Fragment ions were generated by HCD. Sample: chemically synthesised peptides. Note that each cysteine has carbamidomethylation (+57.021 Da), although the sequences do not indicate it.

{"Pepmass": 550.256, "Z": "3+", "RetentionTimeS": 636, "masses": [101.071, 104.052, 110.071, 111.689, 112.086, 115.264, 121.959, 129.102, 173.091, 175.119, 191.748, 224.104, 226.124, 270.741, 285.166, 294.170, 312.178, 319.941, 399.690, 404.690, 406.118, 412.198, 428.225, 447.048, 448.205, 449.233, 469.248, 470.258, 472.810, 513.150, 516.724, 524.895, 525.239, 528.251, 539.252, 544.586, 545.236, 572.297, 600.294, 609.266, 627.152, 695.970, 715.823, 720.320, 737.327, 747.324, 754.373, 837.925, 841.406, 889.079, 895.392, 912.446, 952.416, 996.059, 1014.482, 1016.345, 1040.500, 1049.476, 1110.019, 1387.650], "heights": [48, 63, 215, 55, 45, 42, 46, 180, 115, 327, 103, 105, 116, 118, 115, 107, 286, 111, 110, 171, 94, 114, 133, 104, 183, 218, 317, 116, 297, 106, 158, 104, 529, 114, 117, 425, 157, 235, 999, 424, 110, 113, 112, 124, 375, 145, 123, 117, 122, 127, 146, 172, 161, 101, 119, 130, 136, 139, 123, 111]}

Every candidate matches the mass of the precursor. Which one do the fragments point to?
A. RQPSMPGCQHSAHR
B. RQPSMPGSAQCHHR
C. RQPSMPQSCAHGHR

B - RQPSMPGSAQCHHR. b and y ions matched in the spectrum: 11 for A, 18 for B and 10 for C.

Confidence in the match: 0.99
Interpreted peaks: 600.294 (b5), 525.239 (y9^2+), 544.586 (parent-NH3^3+), 609.266 (y4), 737.327 (y5), 175.119 (y1), 469.248 (b4), 312.178 (y2), 572.297 (a5), 449.233 (y3), 110.071 (immonium H), 448.205 (y7^2+), 912.446 (b9), 404.690 (y6^2+), 952.416 (y8), 516.724 (y9-NH3^2+), 895.392 (y7), 1049.476 (y9), 1040.500 (b10), 754.373 (b7), 841.406 (b8), 226.124 (b4-H2O^2+), 285.166 (b2), 412.198 (b8-H2O^2+), 294.170 (y2-H2O), 104.052 (immonium M), 101.071 (immonium Q), 112.086 (immonium R-NH3)